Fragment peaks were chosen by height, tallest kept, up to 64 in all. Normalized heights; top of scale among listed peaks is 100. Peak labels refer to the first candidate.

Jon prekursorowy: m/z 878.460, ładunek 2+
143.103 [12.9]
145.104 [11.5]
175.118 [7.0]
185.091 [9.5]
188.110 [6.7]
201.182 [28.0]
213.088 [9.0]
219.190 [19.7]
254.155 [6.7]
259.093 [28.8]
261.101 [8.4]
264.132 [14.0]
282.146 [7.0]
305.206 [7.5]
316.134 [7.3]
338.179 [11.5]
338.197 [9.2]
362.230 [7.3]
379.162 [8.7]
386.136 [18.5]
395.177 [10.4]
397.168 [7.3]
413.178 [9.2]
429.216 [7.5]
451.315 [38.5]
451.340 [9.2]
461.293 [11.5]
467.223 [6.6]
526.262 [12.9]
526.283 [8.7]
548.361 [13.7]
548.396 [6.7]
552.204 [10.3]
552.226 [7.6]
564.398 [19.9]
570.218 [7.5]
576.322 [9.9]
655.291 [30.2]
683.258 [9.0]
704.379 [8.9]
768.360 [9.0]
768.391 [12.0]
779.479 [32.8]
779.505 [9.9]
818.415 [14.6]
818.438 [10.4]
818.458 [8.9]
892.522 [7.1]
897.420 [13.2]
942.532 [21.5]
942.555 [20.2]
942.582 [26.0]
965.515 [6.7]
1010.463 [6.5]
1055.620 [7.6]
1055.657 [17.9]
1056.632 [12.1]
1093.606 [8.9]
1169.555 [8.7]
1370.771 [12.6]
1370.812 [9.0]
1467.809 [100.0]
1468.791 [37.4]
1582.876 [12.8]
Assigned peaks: 264.132 (int PPS-18) | 282.146 (int PPS) | 316.134 (int PSM) | 379.162 (int YSQ) | 386.136 (b3) | 397.168 (int DPPS) | 429.216 (int PSML) | 451.315 (y1) | 552.204 (b5-18) | 564.398 (y2) | 570.218 (b5) | 683.258 (b6-18) | 779.505 (y4) | 942.555 (y5) | 1055.657 (y6) | 1370.771 (y9) | 1467.809 (y10)
Candidates:
1. (ac)-MDPPSMLYSQLK(itraq8) (prob. 99%)
PTMs: acetylation on the N-terminus and an iTRAQ 8-plex tag on K12
Chemical formula: C71[13C]7H126N17[15N]O23S2
Monoisotopic mass: 1754.8890 Da
Backbone bonds with an ion: 8 of 11
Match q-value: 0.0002
Source protein: 3-deoxy-8-phosphooctulonate synthase (Ahy_A04g017877, A0A445DCB5)
Neutral mass: 1754.905 Da
Stretches of unproven order: M1-D2, P4-S5, S9-Q10

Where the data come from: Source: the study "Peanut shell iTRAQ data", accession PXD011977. The biological material was derived from Arachis hypogaea. Conditions of this sample: run type: fraction series; material: shell; extract: high-pH reversed-phase peptide fraction; itraq channels: mixed treatment conditions. enzyme=trypsin. Acquired on TripleTOF 5600.